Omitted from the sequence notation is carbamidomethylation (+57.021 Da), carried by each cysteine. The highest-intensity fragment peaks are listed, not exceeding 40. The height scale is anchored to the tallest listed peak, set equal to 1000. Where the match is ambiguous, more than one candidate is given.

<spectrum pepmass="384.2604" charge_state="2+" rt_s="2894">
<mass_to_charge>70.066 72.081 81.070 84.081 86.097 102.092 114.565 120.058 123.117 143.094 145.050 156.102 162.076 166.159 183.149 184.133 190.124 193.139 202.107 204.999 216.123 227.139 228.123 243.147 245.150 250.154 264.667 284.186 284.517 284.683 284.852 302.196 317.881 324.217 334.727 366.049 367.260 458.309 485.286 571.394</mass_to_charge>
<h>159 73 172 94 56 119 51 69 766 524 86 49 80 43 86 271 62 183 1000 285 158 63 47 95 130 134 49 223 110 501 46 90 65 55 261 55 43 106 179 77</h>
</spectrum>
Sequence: VPLALVR
Est. probability: 90%
Mods: none
Monoisotopic mass: 766.5065 Da
Error: -0.3 ppm
Explained intensity: 11%
Bonds covered: 3 of 6
Protein: Tudor domain-containing protein (Esi_0158_0054, D8LG94)
Position in protein: 206-212
Taxon: Ectocarpus siliculosus
Peaks accounted for: y6++ 334.727; Imm-P 70.066; y4 458.309; y5 571.394; Imm-V 72.081; Imm-L/I 86.097

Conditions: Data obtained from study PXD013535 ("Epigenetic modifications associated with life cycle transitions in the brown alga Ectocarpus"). Taxonomy: Ectocarpus siliculosus. Protease used: trypsin. Recorded with HCD fragmentation (instrument: Q Exactive HF-X).